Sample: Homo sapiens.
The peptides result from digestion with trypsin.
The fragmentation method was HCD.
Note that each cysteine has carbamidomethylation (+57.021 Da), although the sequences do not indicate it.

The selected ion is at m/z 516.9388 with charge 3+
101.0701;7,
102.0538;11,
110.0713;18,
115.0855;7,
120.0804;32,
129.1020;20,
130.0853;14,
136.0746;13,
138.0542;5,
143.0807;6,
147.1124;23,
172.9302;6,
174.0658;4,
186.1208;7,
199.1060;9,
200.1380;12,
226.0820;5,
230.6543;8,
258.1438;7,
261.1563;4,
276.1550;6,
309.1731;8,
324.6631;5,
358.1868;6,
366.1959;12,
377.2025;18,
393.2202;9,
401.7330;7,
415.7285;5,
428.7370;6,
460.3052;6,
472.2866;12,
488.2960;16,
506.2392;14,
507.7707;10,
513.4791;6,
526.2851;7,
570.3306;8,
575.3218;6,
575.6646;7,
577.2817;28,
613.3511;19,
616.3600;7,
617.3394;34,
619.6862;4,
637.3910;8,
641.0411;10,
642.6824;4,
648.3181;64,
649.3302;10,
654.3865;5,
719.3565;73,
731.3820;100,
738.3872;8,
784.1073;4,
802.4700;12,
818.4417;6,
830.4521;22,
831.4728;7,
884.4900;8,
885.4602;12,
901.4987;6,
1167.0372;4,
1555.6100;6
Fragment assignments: 102.05 -> imm E; 115.09 -> int(AA-28); 120.08 -> imm F; 129.10 -> y1-18; 130.09 -> y1-17; 143.08 -> int(AA); 147.11 -> y1; 258.14 -> y2-18; 276.16 -> y2; 309.17 -> b5^2; 324.66 -> y6^2; 358.19 -> b3-17; 366.20 -> b6^2; 377.20 -> y3; 415.73 -> b7^2; 460.31 -> a4; 488.30 -> b4; 506.24 -> y4; 577.28 -> y5; 617.34 -> b5; 648.32 -> y6; 719.36 -> y7; 731.38 -> b6; 830.45 -> b7
Putative IDs:
  ARFLENVAAAETEK	99%
Modified residues: none | Chemical formula: C67H109N19O23 | Bond coverage: 10 of 13 | Protein: FH1/FH2 domain-containing protein 1 (FHOD1, Q9Y613) | Protein positions: 441-454 | Neutral mass: 1547.795 Da | Order taken from the database: A1-L4